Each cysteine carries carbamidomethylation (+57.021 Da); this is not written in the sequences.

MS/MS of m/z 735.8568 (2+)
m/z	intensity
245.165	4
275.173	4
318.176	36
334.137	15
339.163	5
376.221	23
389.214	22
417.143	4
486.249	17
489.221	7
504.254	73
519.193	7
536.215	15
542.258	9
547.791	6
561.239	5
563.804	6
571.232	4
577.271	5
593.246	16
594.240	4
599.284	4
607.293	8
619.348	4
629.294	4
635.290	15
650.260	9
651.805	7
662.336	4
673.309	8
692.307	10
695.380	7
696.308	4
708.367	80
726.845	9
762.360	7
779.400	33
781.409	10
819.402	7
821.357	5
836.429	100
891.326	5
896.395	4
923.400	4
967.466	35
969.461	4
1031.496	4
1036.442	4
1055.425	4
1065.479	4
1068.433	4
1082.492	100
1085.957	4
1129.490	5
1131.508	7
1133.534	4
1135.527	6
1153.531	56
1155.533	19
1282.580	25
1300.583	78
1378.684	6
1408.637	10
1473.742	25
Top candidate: AVFADMGAGFQTQK
Estimated probability: 99%
Formula: C65H99N17O20S
Precursor mass error: +1.2 ppm
Share of listed intensity explained: 71%
Source protein: Outer membrane protein beta-barrel domain-containing protein (SAMN05444388_101417, O30488)
Position in protein: 105-118
Neutral mass: 1469.699 Da
Marked peaks: {"y2": 275.17, "b3": 318.18, "internal FAD": 334.14, "y3": 376.22, "b4": 389.21, "b5": 504.25, "y11^2+": 577.27, "a6": 607.29, "b6": 635.29, "b7": 692.31, "y6": 708.37, "precursor-H2O^2+": 726.85, "y7": 779.40, "y8-NH3": 819.40, "y8": 836.43, "y9": 967.47, "y10-NH3": 1065.48, "y10": 1082.49, "y11-H2O": 1135.53, "y11": 1153.53, "y12-H2O": 1282.58, "y12": 1300.58}

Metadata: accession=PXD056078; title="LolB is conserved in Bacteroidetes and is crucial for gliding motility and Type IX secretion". This sample is of Flavobacterium johnsoniae origin. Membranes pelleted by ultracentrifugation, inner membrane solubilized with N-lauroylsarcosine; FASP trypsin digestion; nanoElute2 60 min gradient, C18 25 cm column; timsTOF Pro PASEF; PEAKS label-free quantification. Protein digestion was performed with trypsin. Acquisition instrument: timsTOF Pro.